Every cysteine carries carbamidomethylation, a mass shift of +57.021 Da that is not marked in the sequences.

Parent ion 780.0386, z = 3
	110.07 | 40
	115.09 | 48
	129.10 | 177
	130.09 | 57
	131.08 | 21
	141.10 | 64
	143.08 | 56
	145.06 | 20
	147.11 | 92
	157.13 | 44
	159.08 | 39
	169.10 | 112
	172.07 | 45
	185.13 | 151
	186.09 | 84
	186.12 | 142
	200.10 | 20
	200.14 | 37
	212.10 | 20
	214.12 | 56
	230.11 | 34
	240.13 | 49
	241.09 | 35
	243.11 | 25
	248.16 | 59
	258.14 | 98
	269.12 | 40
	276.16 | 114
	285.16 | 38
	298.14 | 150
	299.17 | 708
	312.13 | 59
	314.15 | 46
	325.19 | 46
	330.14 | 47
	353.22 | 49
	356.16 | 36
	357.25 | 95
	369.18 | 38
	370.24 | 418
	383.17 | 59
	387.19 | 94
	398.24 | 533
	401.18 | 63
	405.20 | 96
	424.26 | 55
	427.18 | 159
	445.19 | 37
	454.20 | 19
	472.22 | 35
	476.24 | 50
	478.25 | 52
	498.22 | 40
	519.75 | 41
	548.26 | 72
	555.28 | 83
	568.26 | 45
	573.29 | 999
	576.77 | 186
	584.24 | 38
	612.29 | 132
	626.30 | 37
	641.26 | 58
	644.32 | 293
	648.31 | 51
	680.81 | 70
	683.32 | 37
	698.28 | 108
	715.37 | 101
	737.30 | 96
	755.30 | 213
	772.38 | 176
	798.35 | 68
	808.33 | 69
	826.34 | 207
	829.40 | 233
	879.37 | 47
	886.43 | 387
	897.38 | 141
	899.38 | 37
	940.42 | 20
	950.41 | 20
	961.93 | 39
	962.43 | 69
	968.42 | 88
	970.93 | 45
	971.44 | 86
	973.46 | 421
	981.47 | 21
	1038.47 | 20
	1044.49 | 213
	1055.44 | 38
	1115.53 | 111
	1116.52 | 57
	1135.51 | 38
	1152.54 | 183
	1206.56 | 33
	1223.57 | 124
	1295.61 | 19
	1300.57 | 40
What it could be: {"LANVPSGGGGGGGGGGAAASGGGAAPAEEK": "99%"}
Modifications: none | Elemental formula: C94H152N32O38 | Calculated mass: 2337.0945 Da | Intensity explained: 71% | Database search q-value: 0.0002 | Source protein: 60S acidic ribosomal protein P2 (D9Q98_003054, A0A9D4TUK1) | Residues: 62-91 | Organism: Chlorella vulgaris | Order not fixed by the main ion series: L1-A2, P5-G13
Annotated peaks:
ion	m/z
y1	147.11
y2	276.16
y3	405.20
y4	476.24
y5	573.29
y6	644.32
y7	715.37
y8	772.38
y9	829.40
y10	886.43
y11	973.46
y12	1044.49
y13	1115.53
b2	185.13
b3	299.17
b4	398.24
b13	981.47
b16	1152.54
b17	1223.57
y1-H2O	129.10
y1-NH3	130.09
y2-H2O	258.14
y3-H2O	387.19
y5-H2O	555.28
y26-H2O²⁺	961.93
b16-NH3	1135.51
b17-NH3	1206.56
a2	157.13
a4	370.24
int AA-CO	115.09
int AS-CO	131.08
int AP-CO	141.10
int AA	143.08
int SG	145.06
int AS	159.08
int AP	169.10
int GGG	172.07
int AN	186.09
int NV-CO	186.12
int GAA	200.10
int AAS-H2O	212.10
int NV	214.12
int AAS	230.11
int AAP	240.13
int GGGA	243.11
int ANV	285.16
int PAE	298.14
int PSGGG	356.16
int APAE	369.18
int PAEE	427.18
y26-H2O²⁺ M+1	962.43

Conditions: The sample was prepared from Chlorella vulgaris. Sample conditions: material: whole cells; treatment: spark discharge; extract: pellet; time: directly processed. Enzymatic digestion was performed using trypsin. Recorded with HCD fragmentation (instrument: Q Exactive).